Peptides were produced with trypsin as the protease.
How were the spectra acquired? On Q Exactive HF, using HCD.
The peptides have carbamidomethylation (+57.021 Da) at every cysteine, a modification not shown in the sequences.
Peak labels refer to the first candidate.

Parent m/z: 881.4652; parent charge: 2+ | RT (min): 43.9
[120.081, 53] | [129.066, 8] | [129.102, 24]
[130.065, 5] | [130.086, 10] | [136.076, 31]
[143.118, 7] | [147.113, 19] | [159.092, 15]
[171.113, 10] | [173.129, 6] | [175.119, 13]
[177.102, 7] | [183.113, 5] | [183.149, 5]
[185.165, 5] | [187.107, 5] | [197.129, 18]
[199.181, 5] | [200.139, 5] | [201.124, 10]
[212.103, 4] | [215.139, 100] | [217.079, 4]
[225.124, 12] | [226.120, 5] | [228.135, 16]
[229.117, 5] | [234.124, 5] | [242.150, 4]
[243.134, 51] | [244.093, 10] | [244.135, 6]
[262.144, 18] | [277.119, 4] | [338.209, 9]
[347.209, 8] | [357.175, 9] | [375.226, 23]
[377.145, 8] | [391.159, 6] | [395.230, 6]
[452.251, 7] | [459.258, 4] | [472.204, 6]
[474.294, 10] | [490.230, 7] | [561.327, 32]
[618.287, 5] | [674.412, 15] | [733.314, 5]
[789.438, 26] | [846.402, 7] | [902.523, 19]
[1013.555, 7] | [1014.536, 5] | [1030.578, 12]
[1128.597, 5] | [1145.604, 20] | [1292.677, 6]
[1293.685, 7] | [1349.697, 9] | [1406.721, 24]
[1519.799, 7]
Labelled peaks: 147.113 = y1 +K, 262.144 = y2 +D, 375.226 = y3 +L, 474.294 = y4 +V, 561.327 = y5 +S, 674.412 = y6 +I, 789.438 = y7 +D, 902.523 = y8 +L, 1030.578 = y9 +Q, 1145.604 = y10 +D, 1292.677 = y11 +F, 1349.697 = y12 +G, 1406.721 = y13 +G, 1519.799 = y14 +L, 243.134 = b2 +EI, 129.102 = y1-18, 130.086 = y1-17, 1013.555 = y9-17, 225.124 = b2-18, 338.209 = b3-18, 395.230 = b4-18, 452.251 = b5-18, 215.139 = a2, 143.118 = int. LG-28, 171.113 = int. LG, 173.129 = int. IS-28, 183.113 = int. IS-18, 187.107 = int. SV, 201.124 = int. IS, 228.135 = int. LGG, 229.117 = int. LD, 242.150 = int. QL, 244.093 = int. DQ, 357.175 = int. DQL, 377.145 = int. GGFD, 472.204 = int. DQLD, 120.081 = F immonium, 1293.685 = y11 M+1
Peptide call: EILGGFDQLDISVLDK 80% or ELLGGFDQLDISVLDK 15%
Neutral mass: 1760.916 Da